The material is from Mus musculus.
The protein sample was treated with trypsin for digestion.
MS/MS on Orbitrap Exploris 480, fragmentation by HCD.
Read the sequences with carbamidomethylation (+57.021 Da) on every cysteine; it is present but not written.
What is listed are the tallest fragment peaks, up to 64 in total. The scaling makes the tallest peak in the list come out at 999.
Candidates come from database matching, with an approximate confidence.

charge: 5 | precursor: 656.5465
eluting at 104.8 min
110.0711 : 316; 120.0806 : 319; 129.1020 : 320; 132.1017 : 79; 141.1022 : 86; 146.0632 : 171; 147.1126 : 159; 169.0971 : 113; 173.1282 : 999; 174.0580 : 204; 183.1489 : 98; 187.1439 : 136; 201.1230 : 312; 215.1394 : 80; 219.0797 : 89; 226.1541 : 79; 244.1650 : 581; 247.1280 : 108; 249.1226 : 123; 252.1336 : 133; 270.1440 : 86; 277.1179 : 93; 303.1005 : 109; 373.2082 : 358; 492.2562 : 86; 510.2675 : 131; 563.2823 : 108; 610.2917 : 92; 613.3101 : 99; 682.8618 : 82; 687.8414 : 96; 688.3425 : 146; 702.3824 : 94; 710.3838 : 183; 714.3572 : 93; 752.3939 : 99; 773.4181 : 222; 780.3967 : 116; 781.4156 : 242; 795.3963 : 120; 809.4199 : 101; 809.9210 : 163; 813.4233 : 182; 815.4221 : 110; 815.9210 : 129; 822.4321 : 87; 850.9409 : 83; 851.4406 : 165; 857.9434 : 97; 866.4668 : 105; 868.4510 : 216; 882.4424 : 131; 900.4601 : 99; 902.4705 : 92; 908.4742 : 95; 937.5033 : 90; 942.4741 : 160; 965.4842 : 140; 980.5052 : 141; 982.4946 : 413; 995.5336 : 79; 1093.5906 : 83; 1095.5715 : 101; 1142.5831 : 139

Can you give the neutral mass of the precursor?
The neutral mass is 3277.696 Da, from (m/z − 1.00728) × 5.

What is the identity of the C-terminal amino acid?
K (lysine).

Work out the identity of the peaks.
147.1126 -> y1 | 373.2082 -> y3 | 510.2675 -> y4 | 710.3838 -> y6 | 781.4156 -> y7 | 868.4510 -> y8 | 982.4946 -> y9 | 1095.5715 -> y10 | 682.8618 -> y13^2 | 908.4742 -> y26^3 | 201.1230 -> b2 | 714.3572 -> b7 | 813.4233 -> b8 | 900.4601 -> b9 | 1142.5831 -> b11 | 129.1020 -> y1-H2O | 492.2562 -> y4-H2O | 882.4424 -> b9-H2O | 995.5336 -> b10-H2O | 173.1282 -> a2 | 244.1650 -> a3 | 141.1022 -> internal AP-CO | 169.0971 -> internal AP | 187.1439 -> internal TI-CO | 215.1394 -> internal TI | 249.1226 -> internal FE-CO | 252.1336 -> internal PAT-H2O | 270.1440 -> internal PAT | 277.1179 -> internal FE | 702.3824 -> internal PIKSFE | 110.0711 -> Imm-H | 120.0806 -> Imm-F

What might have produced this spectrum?
SIAFHSAVSLEPIKSFEAPATINSASLHPEK (confidence 99%)

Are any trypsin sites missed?
Yes; the enzyme missed 1, after K14.

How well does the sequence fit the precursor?
We calculate m/z 656.5469, so the error is -0.7 ppm.

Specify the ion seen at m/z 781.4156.
The ion y7 gives the peak at m/z 781.4156; it corresponds to the last 7 residues (ASLHPEK), charge 1+.